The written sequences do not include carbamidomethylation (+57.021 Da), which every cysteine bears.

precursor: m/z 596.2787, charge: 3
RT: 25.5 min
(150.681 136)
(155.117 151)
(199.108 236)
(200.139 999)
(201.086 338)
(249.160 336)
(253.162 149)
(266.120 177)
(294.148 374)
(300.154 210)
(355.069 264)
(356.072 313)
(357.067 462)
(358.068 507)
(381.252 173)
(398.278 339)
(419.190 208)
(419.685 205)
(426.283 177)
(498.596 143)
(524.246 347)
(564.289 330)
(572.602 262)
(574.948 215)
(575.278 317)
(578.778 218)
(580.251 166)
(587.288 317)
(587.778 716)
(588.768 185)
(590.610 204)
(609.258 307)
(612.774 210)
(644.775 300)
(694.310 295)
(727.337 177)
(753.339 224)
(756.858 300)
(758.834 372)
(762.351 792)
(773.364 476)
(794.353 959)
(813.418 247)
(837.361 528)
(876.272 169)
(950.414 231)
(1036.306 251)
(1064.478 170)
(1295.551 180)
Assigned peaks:
  200.139 b2
  253.162 b3-H2O
  294.148 y2
  300.154 internal-AEV
  419.190 y7 2+
  524.246 y4
  572.602 y16 3+
  574.948 prec-CH4SO 3+
  575.278 prec-CH4SO 3+ isotope
  590.610 prec-NH3 3+
  609.258 y11 2+
  612.774 y12-CH4SO 2+
  644.775 y12 2+
  694.310 y13 2+
  758.834 y14 2+
  762.351 y15-CH4SO 2+
  773.364 y7-CH4SO
  794.353 y15 2+
  813.418 b9
  837.361 y7
Hits:
1. AKAEVAAGDHPTDTEM[Oxidation]K [high]
Modified residues: oxidation on M16 | Chemical formula: C73H119N21O29S | Theoretical neutral mass: 1785.8203 Da | Error: -3.4 ppm | Explained intensity: 51% | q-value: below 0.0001 | Residues the ladder does not order: A7-D9, P11-D13, T14-E15, M16-K17

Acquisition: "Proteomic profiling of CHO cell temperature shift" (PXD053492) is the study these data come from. Source organism: Cricetulus griseus. Proteins were digested with trypsin. Measured on Orbitrap Eclipse (HCD).